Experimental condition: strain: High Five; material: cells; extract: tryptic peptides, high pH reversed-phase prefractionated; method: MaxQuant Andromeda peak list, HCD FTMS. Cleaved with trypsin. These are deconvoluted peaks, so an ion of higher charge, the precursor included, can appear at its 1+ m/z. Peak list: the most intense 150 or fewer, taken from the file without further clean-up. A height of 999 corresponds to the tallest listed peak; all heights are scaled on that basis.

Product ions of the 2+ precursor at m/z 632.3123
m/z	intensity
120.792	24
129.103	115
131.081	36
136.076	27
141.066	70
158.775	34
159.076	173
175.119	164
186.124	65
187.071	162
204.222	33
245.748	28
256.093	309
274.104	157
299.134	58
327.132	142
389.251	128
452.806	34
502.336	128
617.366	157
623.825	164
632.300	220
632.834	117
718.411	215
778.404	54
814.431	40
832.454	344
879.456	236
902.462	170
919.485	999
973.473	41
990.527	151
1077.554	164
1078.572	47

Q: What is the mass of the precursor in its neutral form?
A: 1262.610 Da; that is (m/z − 1.00728) times 2.

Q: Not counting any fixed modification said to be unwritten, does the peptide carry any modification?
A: None to report.

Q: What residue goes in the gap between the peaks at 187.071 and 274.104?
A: Gap 87.033: serine (S), residue mass 87.032.

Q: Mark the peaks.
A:
y1	175.119
y3	389.251
y4	502.336
y5	617.366
y6	718.411
y7	832.454
y8	919.485
y9	990.527
y10	1077.554
b2	187.071
b3	274.104
y8-NH3	902.462
b3-H2O	256.093
b4-H2O	327.132
a2	159.076

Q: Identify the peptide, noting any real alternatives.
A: ADSASNTDITIR, near certain

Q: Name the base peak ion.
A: It is y8 at m/z 919.485: the last 8 residues (SNTDITIR), charge 1+.

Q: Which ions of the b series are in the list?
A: b2 and b3.

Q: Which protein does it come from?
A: Proline-, glutamic acid- and leucine-rich protein 1-like isoform X1 (LOC113497688, A0A7E5VXV9, Trichoplusia ni), residues 602 to 613.